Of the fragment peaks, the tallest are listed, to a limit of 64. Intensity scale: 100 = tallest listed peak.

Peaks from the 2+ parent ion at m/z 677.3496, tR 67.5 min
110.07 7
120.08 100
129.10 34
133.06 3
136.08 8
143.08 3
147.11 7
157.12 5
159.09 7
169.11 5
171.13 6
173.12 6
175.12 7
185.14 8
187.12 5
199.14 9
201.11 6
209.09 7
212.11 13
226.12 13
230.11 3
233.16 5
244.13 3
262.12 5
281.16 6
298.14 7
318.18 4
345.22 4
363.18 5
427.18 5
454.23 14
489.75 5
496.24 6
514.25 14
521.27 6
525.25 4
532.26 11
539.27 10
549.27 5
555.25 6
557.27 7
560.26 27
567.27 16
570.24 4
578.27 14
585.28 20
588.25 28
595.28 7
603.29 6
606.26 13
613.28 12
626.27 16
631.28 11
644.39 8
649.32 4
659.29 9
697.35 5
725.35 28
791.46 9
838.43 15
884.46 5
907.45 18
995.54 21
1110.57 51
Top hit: DKDGFFWILGR (firm, 98%)
Formula: C65H92N16O16 | Matched intensity: 30% | Backbone bonds with an ion: 6 of 10 | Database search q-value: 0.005
Interpreted peaks:
120.08  imm F
1110.57  y9
995.54  y8
226.12  b2-H2O
791.46  y6
644.39  y5
175.12  y1
496.24  b8-H2O^2
345.22  y3
244.13  b2

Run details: Digestion protease: trypsin.